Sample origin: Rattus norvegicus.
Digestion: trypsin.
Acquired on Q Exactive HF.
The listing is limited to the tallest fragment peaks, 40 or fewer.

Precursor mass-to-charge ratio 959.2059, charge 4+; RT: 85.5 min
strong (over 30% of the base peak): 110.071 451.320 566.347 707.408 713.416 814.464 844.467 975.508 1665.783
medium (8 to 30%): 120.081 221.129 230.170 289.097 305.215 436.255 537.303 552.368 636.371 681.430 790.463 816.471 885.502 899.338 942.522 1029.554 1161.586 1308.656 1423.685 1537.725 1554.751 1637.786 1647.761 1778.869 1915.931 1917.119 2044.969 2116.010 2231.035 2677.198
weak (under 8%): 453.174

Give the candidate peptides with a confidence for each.
[TMTpro]-MTVAHMWFDNQIHEADTTEDQSGATFDK[TMTpro] (99%)

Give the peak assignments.
mz,ion
451.320,y1
566.347,y2
713.416,y3
814.464,y4
885.502,y5
942.522,y6
1029.554,y7
436.255,b1
537.303,b2
636.371,b3
707.408,b4
844.467,b5
975.508,b6
1161.586,b7
1308.656,b8
1423.685,b9
1537.725,b10
1665.783,b11
1778.869,b12
1915.931,b13
2044.969,b14
2116.010,b15
2231.035,b16
2677.198,b20
1647.761,b11-H2O
816.471,a5
1637.786,a11
453.174,HEAD internal
110.071,immonium H
120.081,immonium F
305.215,intact tag

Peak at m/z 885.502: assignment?
That's y5 at m/z 885.502, in other words the last 5 residues (ATFDK), charge 1+.

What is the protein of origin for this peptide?
Sodium/potassium-transporting ATPase subunit alpha-2 (Atp1a2, P06686), residues 384 to 411.

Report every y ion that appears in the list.
y1, y2, y3, y4, y5, y6 and y7.